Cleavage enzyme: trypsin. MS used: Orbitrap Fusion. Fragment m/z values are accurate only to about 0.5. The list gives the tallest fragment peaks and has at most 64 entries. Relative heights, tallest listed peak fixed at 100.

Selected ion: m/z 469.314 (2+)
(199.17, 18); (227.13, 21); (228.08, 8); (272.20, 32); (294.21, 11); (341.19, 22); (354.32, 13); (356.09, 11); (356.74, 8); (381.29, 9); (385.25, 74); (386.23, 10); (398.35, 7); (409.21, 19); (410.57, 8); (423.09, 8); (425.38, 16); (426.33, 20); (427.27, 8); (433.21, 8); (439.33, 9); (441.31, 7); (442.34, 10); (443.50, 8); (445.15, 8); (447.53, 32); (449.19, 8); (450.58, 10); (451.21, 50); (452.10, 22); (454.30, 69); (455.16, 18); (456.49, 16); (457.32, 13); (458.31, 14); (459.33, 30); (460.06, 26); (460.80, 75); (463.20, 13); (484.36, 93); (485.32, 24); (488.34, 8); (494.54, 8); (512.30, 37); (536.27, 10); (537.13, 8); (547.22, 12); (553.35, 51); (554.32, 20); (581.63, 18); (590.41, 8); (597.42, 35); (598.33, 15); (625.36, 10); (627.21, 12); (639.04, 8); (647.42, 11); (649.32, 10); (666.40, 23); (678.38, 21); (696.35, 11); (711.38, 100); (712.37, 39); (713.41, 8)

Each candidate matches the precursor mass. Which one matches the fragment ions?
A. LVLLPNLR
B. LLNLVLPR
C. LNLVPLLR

Choose B, LLNLVLPR. The b and y ion matches total 2 for A, 11 for B and 5 for C.

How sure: 99%
Annotated peaks: 199.17 [a(2)]; 227.13 [b(2)]; 272.20 [y(2)]; 341.19 [b(3)]; 385.25 [y(3)]; 386.23 [y(3) isotope]; 454.30 [b(4)]; 455.16 [b(4) isotope]; 484.36 [y(4)]; 485.32 [y(4) isotope]; 553.35 [b(5)]; 554.32 [b(5) isotope]; 597.42 [y(5)]; 598.33 [y(5) isotope]; 666.40 [b(6)]; 711.38 [y(6)]; 712.37 [y(6) isotope]